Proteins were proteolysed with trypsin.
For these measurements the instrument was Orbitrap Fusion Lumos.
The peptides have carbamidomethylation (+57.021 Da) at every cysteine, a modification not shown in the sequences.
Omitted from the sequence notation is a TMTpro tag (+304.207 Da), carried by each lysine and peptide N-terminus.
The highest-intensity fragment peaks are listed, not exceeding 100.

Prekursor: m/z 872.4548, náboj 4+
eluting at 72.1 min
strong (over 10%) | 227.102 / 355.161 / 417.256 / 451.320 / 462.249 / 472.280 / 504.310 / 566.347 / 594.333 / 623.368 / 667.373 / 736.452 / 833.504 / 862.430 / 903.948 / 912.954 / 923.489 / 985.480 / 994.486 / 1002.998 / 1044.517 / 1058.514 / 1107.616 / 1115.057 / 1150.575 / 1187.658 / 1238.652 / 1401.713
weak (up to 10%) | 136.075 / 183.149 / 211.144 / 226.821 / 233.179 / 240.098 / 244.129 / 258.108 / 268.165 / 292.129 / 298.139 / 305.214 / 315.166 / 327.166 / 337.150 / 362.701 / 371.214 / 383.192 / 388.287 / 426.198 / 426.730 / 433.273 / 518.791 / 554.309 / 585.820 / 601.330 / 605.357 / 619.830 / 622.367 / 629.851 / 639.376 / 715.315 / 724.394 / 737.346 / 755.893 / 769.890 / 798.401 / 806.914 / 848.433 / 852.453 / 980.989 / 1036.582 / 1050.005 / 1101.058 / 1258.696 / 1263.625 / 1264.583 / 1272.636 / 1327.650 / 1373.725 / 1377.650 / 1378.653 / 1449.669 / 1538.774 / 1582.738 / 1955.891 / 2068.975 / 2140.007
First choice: QAYGQALAMYHGQTYQIAPEQPLGDK (99%)
Modifications: only the fixed ones
Elemental formula: C144[13C]14H242N36[15N]4O46S
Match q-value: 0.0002
Peak labels: 136.075: imm. Y, 183.149: int. PL-CO, 211.144: int. PL, 227.102: int. PE, 240.098: int. EQ-H2O, 258.108: int. EQ, 268.165: int. PLG, 292.129: int. YQ, 298.139: int. APE, 305.214: cleaved tag, 337.150: int. PEQ-H2O, 355.161: int. PEQ, 383.192: int. PLGD, 417.256: y5^2+, 426.198: int. APEQ, 433.273: b1, 451.320: y1, 472.280: y6-H2O^2+, 504.310: b2, 566.347: y2, 585.820: y8-NH3^2+, 594.333: y8^2+, 605.357: y3-H2O, 623.368: y3, 629.851: y9^2+, 639.376: a3, 667.373: b3, 724.394: b4, 736.452: y4, 769.890: b11^2+, 798.401: b12^2+, 833.504: y5, 852.453: b5, 862.430: b13^2+, 903.948: b14-H2O^2+, 912.954: b14^2+, 923.489: b6, 985.480: b15-H2O^2+, 994.486: b15^2+, 1036.582: b7, 1050.005: b16-NH3^2+, 1058.514: b16^2+, 1107.616: b8, 1115.057: b17^2+, 1150.575: b18^2+, 1187.658: y8, 1238.652: b9, 1258.696: y9, 1263.625: b20^2+, 1327.650: b21^2+, 1373.725: a10, 1401.713: b10, 1538.774: b11